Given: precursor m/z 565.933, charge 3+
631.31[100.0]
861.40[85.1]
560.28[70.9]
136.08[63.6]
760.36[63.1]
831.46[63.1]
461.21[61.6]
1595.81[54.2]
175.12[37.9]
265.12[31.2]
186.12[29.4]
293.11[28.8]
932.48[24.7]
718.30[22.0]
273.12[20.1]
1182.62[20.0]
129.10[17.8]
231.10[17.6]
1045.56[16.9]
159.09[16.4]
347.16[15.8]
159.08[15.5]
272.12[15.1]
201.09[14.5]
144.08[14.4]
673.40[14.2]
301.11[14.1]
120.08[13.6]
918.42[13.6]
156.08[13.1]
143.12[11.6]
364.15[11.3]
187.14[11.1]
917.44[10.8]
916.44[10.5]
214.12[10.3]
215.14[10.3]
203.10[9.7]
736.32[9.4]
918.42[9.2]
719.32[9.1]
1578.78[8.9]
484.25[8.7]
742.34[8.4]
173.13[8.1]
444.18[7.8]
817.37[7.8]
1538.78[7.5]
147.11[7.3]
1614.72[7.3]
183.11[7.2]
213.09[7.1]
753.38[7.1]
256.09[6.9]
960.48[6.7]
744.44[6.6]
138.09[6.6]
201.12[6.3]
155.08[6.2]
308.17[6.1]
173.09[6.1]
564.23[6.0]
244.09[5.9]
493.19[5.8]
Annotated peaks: 175.12 is y1 +R, 347.16 is y3 +GD, 461.21 is y4 +N, 560.28 is y5 +V, 631.31 is y6 +A, 760.36 is y7 +E, 861.40 is y8 +T, 960.48 is y9 +V, 293.11 is b2 +YE, 364.15 is b3 +A, 493.19 is b4 +E, 564.23 is b5 +A, 736.32 is b7 +AT, 273.12 is y2-NH3, 444.18 is y4-NH3, 742.34 is y7-H2O, 718.30 is b7-H2O, 817.37 is b8-H2O, 918.42 is b9-H2O, 265.12 is a2, 155.08 is internal AT-H2O, 173.09 is internal AT, 173.13 is internal TV-CO, 183.11 is internal TV-H2O, 186.12 is internal VN-CO, 201.09 is internal EA, 201.12 is internal TV, 203.10 is internal TE-CO, 213.09 is internal TE-H2O, 214.12 is internal VN, 231.10 is internal TE, 272.12 is internal AEA, 136.08 is Imm-Y
Proposed peptide: YEAEAATVTEAVNGDR (high)
Molecular formula: C70H110N20O29
Theoretical neutral mass: 1694.7748 Da
Share of listed intensity explained: 64%
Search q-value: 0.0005
Residues the ladder does not order: Y1-E2, A6-T7, G14-D15

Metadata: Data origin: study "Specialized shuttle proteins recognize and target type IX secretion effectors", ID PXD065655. Organism: Flavobacterium johnsoniae. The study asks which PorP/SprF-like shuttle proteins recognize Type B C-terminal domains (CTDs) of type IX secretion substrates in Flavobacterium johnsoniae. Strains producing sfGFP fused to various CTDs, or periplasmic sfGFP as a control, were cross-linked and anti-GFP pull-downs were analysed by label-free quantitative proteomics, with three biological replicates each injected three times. Experimental condition: strain: CJ1827 (streptomycin-resistant derivative of ATCC 17061); material: cell lysate; medium: Casitone Yeast Extract (CYE); extract: anti-GFP co-immunoprecipitation after DSSO cross-linking. Protease used: trypsin. The instrument used was Q Exactive Plus. Where isotope peaks gave a fragment's charge, it was converted to its singly charged m/z.